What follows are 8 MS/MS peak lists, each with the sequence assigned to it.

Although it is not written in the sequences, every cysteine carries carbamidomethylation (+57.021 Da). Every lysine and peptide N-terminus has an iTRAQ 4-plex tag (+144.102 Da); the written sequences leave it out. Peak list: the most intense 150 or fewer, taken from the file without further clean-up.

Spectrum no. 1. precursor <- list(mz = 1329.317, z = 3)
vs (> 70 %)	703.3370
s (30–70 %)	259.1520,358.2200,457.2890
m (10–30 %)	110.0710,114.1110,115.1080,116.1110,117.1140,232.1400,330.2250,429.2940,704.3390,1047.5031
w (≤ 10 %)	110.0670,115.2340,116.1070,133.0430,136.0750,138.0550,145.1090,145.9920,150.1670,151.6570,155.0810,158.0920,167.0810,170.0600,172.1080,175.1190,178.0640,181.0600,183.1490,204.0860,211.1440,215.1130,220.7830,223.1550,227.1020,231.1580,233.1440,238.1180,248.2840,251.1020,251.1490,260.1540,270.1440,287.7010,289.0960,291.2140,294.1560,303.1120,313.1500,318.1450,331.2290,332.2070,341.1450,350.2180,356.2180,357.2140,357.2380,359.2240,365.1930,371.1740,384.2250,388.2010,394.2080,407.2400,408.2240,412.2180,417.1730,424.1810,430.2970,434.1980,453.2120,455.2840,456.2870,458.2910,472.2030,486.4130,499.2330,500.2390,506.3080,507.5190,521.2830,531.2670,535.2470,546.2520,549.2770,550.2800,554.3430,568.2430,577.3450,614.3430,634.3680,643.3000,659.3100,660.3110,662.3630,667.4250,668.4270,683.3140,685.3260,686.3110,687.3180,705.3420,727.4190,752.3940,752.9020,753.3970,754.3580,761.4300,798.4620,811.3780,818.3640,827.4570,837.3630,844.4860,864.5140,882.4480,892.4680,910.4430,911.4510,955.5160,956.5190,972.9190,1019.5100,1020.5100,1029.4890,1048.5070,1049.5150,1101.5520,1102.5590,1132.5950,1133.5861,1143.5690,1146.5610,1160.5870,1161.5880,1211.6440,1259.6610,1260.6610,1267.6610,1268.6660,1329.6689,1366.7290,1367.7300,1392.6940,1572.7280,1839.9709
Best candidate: NVVPICQPSAGVHIVMPGYYSPENMGLLDPATSDGR
Assignment confidence: near certain, 99%
Matched intensity: 78%
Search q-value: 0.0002
Taxon: Mus musculus
Measured neutral mass: 3984.929 Da
Explained peaks: immonium H = 110.0710, reporter ion = 114.1110, reporter ion = 115.1080, reporter ion = 116.1070, reporter ion = 116.1110, reporter ion = 117.1140, immonium C(cam) = 133.0430, immonium Y = 136.0750, tag ion = 145.1090, PG internal = 155.0810, y1-NH3+ = 158.0920, y1+ = 175.1190, PI-CO internal = 183.1490, PI internal = 211.1440, y2-NH3+ = 215.1130, HI-CO internal = 223.1550, PE internal = 227.1020, a1+ = 231.1580, y2+ = 232.1400, y2+ M+1 = 233.1440, YS internal = 251.1020, HI internal = 251.1490, b1+ = 259.1520, b1+ M+1 = 260.1540, PAT internal = 270.1440, CQ internal = 289.0960, GVH internal = 294.1560, NMG internal = 303.1120, QPS internal = 313.1500, PGY internal = 318.1450, a2+ = 330.2250, a2+ M+1 = 331.2290, PEN internal = 341.1450, VHI internal = 350.2180, b2+ = 358.2200, b2+ M+1 = 359.2240, AGVH internal = 365.1930, PIC internal = 371.1740, GVHI internal = 407.2400, PSAGV internal = 412.2180, y4-NH3+ = 417.1730, a3+ = 429.2940, a3+ M+1 = 430.2970, y4+ = 434.1980, b3+ = 457.2890, b3+ M+1 = 458.2910, PATSD internal = 472.2030, PICQ internal = 499.2330, PICQ internal M+1 = 500.2390, y5+ = 535.2470, PSAGVH internal = 549.2770, PSAGVH internal M+1 = 550.2800, b4+ = 554.3430, PGYYS internal = 568.2430, b5+ = 667.4250, b5+ M+1 = 668.4270, PICQPS internal = 683.3140, y7-H2O+ = 685.3260, y7-NH3+ = 686.3110, y7-NH3+ M+1 = 687.3180, y7+ = 703.3370, y7+ M+1 = 704.3390, y7+ M+2 = 705.3420, b13++ = 752.3940, b13++ M+1 = 752.9020, b13++ M+2 = 753.3970, y8+ = 818.3640, b6+ = 827.4570, b7+ = 955.5160, b7+ M+1 = 956.5190, y11+ = 1101.5520, y11+ M+1 = 1102.5590, b11+ = 1267.6610, b11+ M+1 = 1268.6660, b12+ = 1366.7290, b12+ M+1 = 1367.7300, y15+ = 1572.7280

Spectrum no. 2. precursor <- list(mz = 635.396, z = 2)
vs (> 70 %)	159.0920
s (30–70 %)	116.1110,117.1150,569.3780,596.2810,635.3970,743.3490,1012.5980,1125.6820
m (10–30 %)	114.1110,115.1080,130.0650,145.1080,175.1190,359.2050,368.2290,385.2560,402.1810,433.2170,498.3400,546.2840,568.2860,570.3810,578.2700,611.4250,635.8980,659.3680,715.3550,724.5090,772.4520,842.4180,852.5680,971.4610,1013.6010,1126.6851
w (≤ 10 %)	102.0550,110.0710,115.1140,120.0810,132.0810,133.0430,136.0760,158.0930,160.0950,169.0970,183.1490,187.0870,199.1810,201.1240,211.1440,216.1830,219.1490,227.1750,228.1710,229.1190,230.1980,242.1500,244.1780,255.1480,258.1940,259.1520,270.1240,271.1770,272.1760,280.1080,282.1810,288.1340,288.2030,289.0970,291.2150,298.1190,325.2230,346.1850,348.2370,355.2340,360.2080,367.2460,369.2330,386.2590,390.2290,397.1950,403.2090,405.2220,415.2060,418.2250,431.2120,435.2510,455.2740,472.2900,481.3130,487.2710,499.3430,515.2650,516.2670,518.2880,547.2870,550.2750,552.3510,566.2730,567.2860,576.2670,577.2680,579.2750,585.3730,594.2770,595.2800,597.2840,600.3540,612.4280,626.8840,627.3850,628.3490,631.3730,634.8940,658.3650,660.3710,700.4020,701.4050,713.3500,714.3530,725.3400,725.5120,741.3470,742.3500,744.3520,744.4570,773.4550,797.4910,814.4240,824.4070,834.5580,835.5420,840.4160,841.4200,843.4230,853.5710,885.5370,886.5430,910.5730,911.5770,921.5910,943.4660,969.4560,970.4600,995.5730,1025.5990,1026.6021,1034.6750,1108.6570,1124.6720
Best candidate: ICQLLIPLR
Assignment confidence: near certain, 99%
Matched intensity: 47%
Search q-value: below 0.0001
Taxon: Mus musculus
Measured neutral mass: 1268.777 Da
Explained peaks: reporter ion = 114.1110, reporter ion = 115.1080, reporter ion = 115.1140, reporter ion = 116.1110, reporter ion = 117.1150, immonium C(cam) = 133.0430, tag ion = 145.1080, y1-NH3+ = 158.0930, y1+ = 175.1190, a1+ = 230.1980, b1+ = 258.1940, y2-NH3+ = 271.1770, y2+ = 288.2030, QLL internal = 355.2340, y3-H2O+ = 367.2460, y3-NH3+ = 368.2290, y3-NH3+ M+1 = 369.2330, y3+ = 385.2560, y3+ M+1 = 386.2590, a2+ = 390.2290, CQL internal = 402.1810, b2+ = 418.2250, y4-NH3+ = 481.3130, y4+ = 498.3400, y4+ M+1 = 499.3430, CQLL internal = 515.2650, CQLL internal M+1 = 516.2670, a3+ = 518.2880, b3+ = 546.2840, b3+ M+1 = 547.2870, y5+ = 611.4250, y5+ M+1 = 612.4280, parent-NH3++ = 626.8840, parent-NH3++ M+1 = 627.3850, a4+ = 631.3730, parent++ = 635.3970, parent++ M+1 = 635.8980, b4+ = 659.3680, b4+ M+1 = 660.3710, y6+ = 724.5090, y6+ M+1 = 725.5120, a5+ = 744.4570, b5+ = 772.4520, b5+ M+1 = 773.4550, y7-NH3+ = 835.5420, y7+ = 852.5680, y7+ M+1 = 853.5710, b6+ = 885.5370, b6+ M+1 = 886.5430, y8-NH3+ = 995.5730, y8+ = 1012.5980, y8+ M+1 = 1013.6010

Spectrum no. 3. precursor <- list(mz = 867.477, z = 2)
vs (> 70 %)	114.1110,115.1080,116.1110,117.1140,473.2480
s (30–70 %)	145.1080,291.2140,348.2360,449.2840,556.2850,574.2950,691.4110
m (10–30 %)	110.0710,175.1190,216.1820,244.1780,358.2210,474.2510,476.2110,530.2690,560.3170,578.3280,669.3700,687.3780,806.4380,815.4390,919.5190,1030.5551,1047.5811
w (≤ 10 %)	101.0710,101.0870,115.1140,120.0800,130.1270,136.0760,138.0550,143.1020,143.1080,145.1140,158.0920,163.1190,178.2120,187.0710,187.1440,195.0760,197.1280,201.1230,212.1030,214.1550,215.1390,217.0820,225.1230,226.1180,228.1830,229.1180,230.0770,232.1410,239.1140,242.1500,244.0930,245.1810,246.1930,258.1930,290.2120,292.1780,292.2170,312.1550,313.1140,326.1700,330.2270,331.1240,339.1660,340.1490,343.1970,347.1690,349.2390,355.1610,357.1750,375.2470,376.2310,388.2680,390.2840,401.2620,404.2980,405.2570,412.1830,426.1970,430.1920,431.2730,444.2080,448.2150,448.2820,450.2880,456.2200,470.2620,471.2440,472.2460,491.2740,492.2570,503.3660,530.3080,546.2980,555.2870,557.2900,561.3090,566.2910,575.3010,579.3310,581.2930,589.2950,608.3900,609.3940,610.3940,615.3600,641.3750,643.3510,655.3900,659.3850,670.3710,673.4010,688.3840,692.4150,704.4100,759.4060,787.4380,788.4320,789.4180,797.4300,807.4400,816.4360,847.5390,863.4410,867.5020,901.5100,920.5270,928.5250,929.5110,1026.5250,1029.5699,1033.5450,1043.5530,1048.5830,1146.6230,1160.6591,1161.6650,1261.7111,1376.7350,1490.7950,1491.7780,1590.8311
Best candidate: VNDTIQIDLETGK
Assignment confidence: near certain, 99%
Matched intensity: 80%
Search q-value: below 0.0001
Taxon: Mus musculus
Measured neutral mass: 1732.939 Da
Explained peaks: immonium Q = 101.0710, reporter ion = 114.1110, reporter ion = 115.1080, reporter ion = 115.1140, reporter ion = 116.1110, reporter ion = 117.1140, tag ion = 145.1080, TI-CO internal = 187.1440, TI-H2O internal = 197.1280, ID-CO internal = 201.1230, IQ-CO internal = 214.1550, TI internal = 215.1390, a1+ = 216.1820, DT internal = 217.0820, ID internal = 229.1180, ND internal = 230.0770, IQ internal = 242.1500, b1+ = 244.1780, b1+ M+1 = 245.1810, y1+ = 291.2140, y1+ M+1 = 292.2170, NDT-H2O internal = 313.1140, a2+ = 330.2270, NDT internal = 331.1240, TIQ internal = 343.1970, y2+ = 348.2360, y2+ M+1 = 349.2390, QID internal = 357.1750, b2+ = 358.2210, y3-H2O+ = 431.2730, NDTI internal = 444.2080, y3+ = 449.2840, y3+ M+1 = 450.2880, b3-NH3+ = 456.2200, IQID internal = 470.2620, IDLE internal = 471.2440, b3+ = 473.2480, b3+ M+1 = 474.2510, a4+ = 546.2980, b4-H2O+ = 556.2850, b4-H2O+ M+1 = 557.2900, y4-H2O+ = 560.3170, b4+ = 574.2950, b4+ M+1 = 575.3010, y4+ = 578.3280, y4+ M+1 = 579.3310, a5+ = 659.3850, b5-H2O+ = 669.3700, b5-H2O+ M+1 = 670.3710, y5-H2O+ = 673.4010, b5+ = 687.3780, b5+ M+1 = 688.3840, y5+ = 691.4110, y5+ M+1 = 692.4150, a6+ = 787.4380, y6-H2O+ = 788.4320, y6-NH3+ = 789.4180, b6-H2O+ = 797.4300, y6+ = 806.4380, y6+ M+1 = 807.4400, b6+ = 815.4390, b6+ M+1 = 816.4360, y7-H2O+ = 901.5100, y7+ = 919.5190, y7+ M+1 = 920.5270, b7+ = 928.5250, b8-NH3+ = 1026.5250, y8-H2O+ = 1029.5699, y8-NH3+ = 1030.5551, b8+ = 1043.5530, y8+ = 1047.5811, y8+ M+1 = 1048.5830, y9+ = 1160.6591, y9+ M+1 = 1161.6650, y10+ = 1261.7111, y11+ = 1376.7350, y12+ = 1490.7950

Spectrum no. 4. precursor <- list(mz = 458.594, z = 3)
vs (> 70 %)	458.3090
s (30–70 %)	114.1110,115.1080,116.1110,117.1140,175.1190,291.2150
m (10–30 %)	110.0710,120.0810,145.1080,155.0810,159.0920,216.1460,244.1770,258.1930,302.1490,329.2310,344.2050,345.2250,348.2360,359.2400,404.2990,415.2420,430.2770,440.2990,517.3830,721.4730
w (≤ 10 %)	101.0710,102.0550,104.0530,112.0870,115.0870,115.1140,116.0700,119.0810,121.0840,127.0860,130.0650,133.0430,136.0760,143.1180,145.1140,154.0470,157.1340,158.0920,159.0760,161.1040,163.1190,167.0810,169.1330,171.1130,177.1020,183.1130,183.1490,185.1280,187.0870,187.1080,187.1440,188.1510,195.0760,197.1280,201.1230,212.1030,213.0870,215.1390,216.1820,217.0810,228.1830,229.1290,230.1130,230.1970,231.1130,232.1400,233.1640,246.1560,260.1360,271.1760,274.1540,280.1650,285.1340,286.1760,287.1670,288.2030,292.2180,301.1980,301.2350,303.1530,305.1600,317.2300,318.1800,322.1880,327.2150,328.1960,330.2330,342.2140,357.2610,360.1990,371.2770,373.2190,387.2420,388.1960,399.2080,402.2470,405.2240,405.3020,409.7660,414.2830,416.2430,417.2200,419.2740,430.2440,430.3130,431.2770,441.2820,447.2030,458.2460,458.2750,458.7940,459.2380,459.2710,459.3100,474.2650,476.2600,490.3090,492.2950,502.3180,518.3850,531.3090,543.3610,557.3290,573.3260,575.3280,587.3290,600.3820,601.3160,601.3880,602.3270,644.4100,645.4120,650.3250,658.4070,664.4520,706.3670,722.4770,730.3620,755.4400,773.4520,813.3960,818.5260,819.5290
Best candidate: AQAWETLALAR
Assignment confidence: near certain, 99%
Matched intensity: 41%
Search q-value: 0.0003
Taxon: Mus musculus
Measured neutral mass: 1372.760 Da
Explained peaks: immonium Q = 101.0710, immonium E = 102.0550, immonium R-NH3 = 112.0870, reporter ion = 114.1110, reporter ion = 115.1080, reporter ion = 115.1140, reporter ion = 116.1110, reporter ion = 117.1140, tag ion = 145.1080, y1-NH3+ = 158.0920, immonium W = 159.0920, y1+ = 175.1190, a1+ = 188.1510, b1+ = 216.1460, y2-NH3+ = 229.1290, y2+ = 246.1560, TLA internal = 286.1760, y3-NH3+ = 342.2140, b2+ = 344.2050, y3+ = 359.2400, b3+ = 415.2420, b3+ M+1 = 416.2430, y4+ = 430.2770, y4+ M+1 = 431.2770, y5+ = 543.3610, a4+ = 573.3260, b4+ = 601.3160, y6+ = 644.4100, y6+ M+1 = 645.4120, b5+ = 730.3620, y7-H2O+ = 755.4400, y7+ = 773.4520, b6-H2O+ = 813.3960

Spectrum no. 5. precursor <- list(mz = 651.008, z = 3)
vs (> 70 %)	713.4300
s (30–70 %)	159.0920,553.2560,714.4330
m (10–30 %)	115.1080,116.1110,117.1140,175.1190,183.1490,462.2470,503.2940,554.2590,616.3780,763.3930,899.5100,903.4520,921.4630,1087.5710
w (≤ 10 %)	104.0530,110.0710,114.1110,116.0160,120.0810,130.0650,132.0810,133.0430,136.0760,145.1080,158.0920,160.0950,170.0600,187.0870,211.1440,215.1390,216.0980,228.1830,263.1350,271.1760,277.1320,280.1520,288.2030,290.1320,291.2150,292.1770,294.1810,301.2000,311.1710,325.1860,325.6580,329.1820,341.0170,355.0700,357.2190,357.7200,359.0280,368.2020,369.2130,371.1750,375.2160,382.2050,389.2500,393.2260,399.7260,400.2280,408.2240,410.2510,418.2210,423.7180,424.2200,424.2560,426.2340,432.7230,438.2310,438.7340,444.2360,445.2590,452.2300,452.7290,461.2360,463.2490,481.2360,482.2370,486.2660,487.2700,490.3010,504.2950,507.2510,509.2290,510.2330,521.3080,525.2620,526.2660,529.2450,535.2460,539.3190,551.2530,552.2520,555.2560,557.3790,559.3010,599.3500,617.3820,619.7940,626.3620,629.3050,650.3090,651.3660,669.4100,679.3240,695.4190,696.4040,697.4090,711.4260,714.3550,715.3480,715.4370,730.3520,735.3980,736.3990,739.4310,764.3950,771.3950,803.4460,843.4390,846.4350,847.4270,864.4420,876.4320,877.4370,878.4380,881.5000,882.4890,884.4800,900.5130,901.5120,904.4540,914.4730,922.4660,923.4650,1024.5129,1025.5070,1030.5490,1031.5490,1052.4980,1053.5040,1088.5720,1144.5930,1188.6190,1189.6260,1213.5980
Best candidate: FTCPLTGMWPINTLR
Assignment confidence: near certain, 99%
Matched intensity: 76%
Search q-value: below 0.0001
Measured neutral mass: 1950.002 Da
Explained peaks: immonium M = 104.0530, reporter ion = 114.1110, reporter ion = 115.1080, reporter ion = 116.1110, reporter ion = 117.1140, immonium F = 120.0810, immonium C(cam) = 133.0430, tag ion = 145.1080, y1-NH3+ = 158.0920, immonium W = 159.0920, immonium W M+1 = 160.0950, y1+ = 175.1190, PL-CO internal = 183.1490, PL internal = 211.1440, LT internal = 215.1390, NT internal = 216.0980, y2-NH3+ = 271.1760, y2+ = 288.2030, b1+ = 292.1770, INT-H2O internal = 311.1710, PIN internal = 325.1860, INT internal = 329.1820, y6++ = 357.2190, y6++ M+1 = 357.7200, PLTG internal = 369.2130, CPL internal = 371.1750, b2-H2O+ = 375.2160, y3+ = 389.2500, b2+ = 393.2260, PINT internal = 426.2340, y4-NH3+ = 486.2660, y4-NH3+ M+1 = 487.2700, y4+ = 503.2940, y4+ M+1 = 504.2950, a3+ = 525.2620, a3+ M+1 = 526.2660, b3-H2O+ = 535.2460, PINTL internal = 539.3190, b3+ = 553.2560, b3+ M+1 = 554.2590, y5-NH3+ = 599.3500, y5+ = 616.3780, y5+ M+1 = 617.3820, y6-H2O+ = 695.4190, y6-NH3+ = 696.4040, y6-NH3+ M+1 = 697.4090, y6+ = 713.4300, y6+ M+1 = 714.4330, y6+ M+2 = 715.4370, a5+ = 735.3980, a5+ M+1 = 736.3990, b5+ = 763.3930, b5+ M+1 = 764.3950, b6-H2O+ = 846.4350, b6+ = 864.4420, y7-H2O+ = 881.5000, y7-NH3+ = 882.4890, y7+ = 899.5100, y7+ M+1 = 900.5130, y7+ M+2 = 901.5120, b7-H2O+ = 903.4520, b7-H2O+ M+1 = 904.4540, b7+ = 921.4630, b7+ M+1 = 922.4660, b7+ M+2 = 923.4650, a8+ = 1024.5129, y8+ = 1030.5490, y8+ M+1 = 1031.5490, b8+ = 1052.4980, b8+ M+1 = 1053.5040, y9+ = 1087.5710, y9+ M+1 = 1088.5720, y10+ = 1188.6190, y10+ M+1 = 1189.6260

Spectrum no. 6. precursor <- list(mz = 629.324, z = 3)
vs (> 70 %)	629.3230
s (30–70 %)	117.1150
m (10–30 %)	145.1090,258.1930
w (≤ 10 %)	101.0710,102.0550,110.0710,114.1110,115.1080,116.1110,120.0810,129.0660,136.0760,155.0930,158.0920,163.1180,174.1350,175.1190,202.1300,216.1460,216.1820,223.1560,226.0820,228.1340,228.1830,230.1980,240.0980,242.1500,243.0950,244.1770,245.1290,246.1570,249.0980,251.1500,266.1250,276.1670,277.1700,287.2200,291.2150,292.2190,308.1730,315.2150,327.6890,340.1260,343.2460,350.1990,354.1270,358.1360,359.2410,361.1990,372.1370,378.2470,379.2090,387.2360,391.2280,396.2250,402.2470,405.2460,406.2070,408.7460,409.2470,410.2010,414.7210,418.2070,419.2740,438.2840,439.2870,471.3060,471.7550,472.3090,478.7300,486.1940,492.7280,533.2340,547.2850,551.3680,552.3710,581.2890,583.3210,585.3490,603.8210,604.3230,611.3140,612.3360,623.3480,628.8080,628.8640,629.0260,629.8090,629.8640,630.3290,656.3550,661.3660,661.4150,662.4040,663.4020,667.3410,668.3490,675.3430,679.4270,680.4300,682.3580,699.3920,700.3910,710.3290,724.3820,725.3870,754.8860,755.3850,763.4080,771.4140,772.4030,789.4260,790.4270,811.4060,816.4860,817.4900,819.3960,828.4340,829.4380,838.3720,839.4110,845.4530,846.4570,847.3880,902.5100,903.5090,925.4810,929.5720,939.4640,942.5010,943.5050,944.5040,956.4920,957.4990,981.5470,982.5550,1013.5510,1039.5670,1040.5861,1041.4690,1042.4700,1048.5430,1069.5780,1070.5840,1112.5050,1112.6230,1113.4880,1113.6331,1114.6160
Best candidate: YICEHHLQPFLER
Assignment confidence: very likely, 90%
Matched intensity: 58%
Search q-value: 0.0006
Taxon: Mus musculus
Measured neutral mass: 1884.950 Da
Explained peaks: immonium Q = 101.0710, immonium E = 102.0550, immonium H = 110.0710, reporter ion = 114.1110, reporter ion = 115.1080, reporter ion = 116.1110, reporter ion = 117.1150, immonium F = 120.0810, immonium Y = 136.0760, tag ion = 145.1090, y1-NH3+ = 158.0920, y1+ = 175.1190, b1+ = 308.1730, b6++ = 492.7280, y4-NH3+ = 547.2850, b3+ = 581.2890, parent+++ = 629.3230, y5+ = 661.3660, b4+ = 710.3290, y6-H2O+ = 771.4140, y6-NH3+ = 772.4030, y6+ = 789.4260, y6+ M+1 = 790.4270, a5+ = 819.3960, b5+ = 847.3880, y7+ = 902.5100, y7+ M+1 = 903.5090, y8+ = 1039.5670

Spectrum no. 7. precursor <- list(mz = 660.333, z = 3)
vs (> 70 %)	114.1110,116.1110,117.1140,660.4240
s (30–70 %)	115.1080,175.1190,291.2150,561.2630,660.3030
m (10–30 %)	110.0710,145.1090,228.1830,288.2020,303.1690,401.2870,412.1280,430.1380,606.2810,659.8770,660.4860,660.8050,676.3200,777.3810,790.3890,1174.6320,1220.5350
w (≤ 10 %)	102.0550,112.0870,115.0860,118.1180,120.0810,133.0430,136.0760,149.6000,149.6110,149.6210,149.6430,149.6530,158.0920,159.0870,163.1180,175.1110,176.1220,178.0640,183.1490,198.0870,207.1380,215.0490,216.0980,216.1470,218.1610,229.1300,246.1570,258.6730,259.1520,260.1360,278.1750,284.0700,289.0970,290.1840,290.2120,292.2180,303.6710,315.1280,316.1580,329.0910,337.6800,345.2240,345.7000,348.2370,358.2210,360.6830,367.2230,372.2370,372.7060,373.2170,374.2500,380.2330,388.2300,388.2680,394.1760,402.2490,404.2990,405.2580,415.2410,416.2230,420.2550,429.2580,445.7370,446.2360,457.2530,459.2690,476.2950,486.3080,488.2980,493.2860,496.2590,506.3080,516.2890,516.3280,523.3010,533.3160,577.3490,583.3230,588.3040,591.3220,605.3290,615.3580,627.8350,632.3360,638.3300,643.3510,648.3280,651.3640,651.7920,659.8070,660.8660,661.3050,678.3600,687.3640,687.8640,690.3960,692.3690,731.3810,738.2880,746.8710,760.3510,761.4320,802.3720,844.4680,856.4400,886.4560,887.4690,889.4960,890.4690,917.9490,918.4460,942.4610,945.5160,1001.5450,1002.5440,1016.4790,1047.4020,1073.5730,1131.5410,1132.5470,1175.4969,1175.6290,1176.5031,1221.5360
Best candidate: NVEKPESVSDHMYR
Assignment confidence: very likely, 90%
Matched intensity: 36%
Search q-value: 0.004
Taxon: Mus musculus
Measured neutral mass: 1977.977 Da
Explained peaks: immonium E = 102.0550, immonium H = 110.0710, immonium R-NH3 = 112.0870, reporter ion = 114.1110, reporter ion = 115.1080, reporter ion = 116.1110, reporter ion = 117.1140, reporter ion M+1 = 118.1180, immonium Y = 136.0760, tag ion = 145.1090, y1-NH3+ = 158.0920, y1+ = 175.1190, y1+ M+1 = 176.1220, b1+ = 259.1520, b2+ = 358.2210, b4++ = 380.2330, a3+ = 459.2690, b6++ = 493.2860, y4+ = 606.2810, b10-H2O++ = 678.3600, b10++ = 687.3640, b10++ M+1 = 687.8640, y11++ = 746.8710, y10+ = 1220.5350, y10+ M+1 = 1221.5360

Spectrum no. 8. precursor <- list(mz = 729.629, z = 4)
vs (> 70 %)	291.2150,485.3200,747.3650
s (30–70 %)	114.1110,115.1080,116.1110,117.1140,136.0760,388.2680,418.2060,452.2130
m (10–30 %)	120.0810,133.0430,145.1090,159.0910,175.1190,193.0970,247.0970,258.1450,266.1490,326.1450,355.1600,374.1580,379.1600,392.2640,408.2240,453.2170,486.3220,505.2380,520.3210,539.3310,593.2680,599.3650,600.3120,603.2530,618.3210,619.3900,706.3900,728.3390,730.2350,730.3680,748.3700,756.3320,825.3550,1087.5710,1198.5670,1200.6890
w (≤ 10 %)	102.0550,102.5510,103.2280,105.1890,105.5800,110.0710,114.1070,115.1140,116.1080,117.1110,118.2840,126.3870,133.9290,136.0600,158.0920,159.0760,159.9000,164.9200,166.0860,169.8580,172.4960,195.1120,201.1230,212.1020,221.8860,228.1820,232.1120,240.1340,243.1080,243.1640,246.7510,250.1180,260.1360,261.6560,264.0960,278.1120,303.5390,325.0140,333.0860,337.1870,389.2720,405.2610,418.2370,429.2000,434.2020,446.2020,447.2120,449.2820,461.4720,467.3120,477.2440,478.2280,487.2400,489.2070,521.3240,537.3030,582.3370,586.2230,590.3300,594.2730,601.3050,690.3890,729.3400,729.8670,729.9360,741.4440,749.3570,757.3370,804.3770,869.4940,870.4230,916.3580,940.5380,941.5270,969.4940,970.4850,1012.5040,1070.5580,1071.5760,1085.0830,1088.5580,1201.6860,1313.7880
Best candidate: ASDSLEPPAADLFTGVLPNNYNPPK
Assignment confidence: very likely, 90%
Matched intensity: 60%
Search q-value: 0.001
Taxon: Mus musculus
Measured neutral mass: 2914.487 Da
Explained peaks: immonium E = 102.0550, reporter ion = 114.1070, reporter ion = 114.1110, reporter ion = 115.1080, reporter ion = 115.1140, reporter ion = 116.1080, reporter ion = 116.1110, reporter ion = 117.1110, reporter ion = 117.1140, immonium F = 120.0810, immonium Y = 136.0760, tag ion = 145.1090, TG internal = 159.0760, PP internal = 195.1120, SL internal = 201.1230, PN internal = 212.1020, PAA internal = 240.1340, y3++ = 243.1640, NY-CO internal = 250.1180, TGV internal = 258.1450, PPA internal = 266.1490, NY internal = 278.1120, y1+ = 291.2150, PNN internal = 326.1450, PPAA internal = 337.1870, PAAD internal = 355.1600, y2+ = 388.2680, y2+ M+1 = 389.2720, b3+ = 418.2060, PPAAD internal = 452.2130, PPAAD internal M+1 = 453.2170, y3-H2O+ = 467.3120, a4+ = 477.2440, y3+ = 485.3200, y3+ M+1 = 486.3220, PNNY internal = 489.2070, b4+ = 505.2380, y4-NH3+ = 582.3370, a5+ = 590.3300, y4+ = 599.3650, b5-H2O+ = 600.3120, PNNYN internal = 603.2530, b5+ = 618.3210, b6+ = 747.3650, b6+ M+1 = 748.3700, b9+ = 1012.5040, y19++ = 1085.0830, y8+ = 1087.5710, b11+ = 1198.5670

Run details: In terms of species, the sample is from Mus musculus. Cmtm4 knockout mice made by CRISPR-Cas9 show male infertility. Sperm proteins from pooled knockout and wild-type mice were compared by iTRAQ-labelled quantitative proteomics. The sample: material: sperm; itraq mix: Cmtm4 knockout and wild type. The protease used was trypsin. Mass spectrometer used: Q Exactive.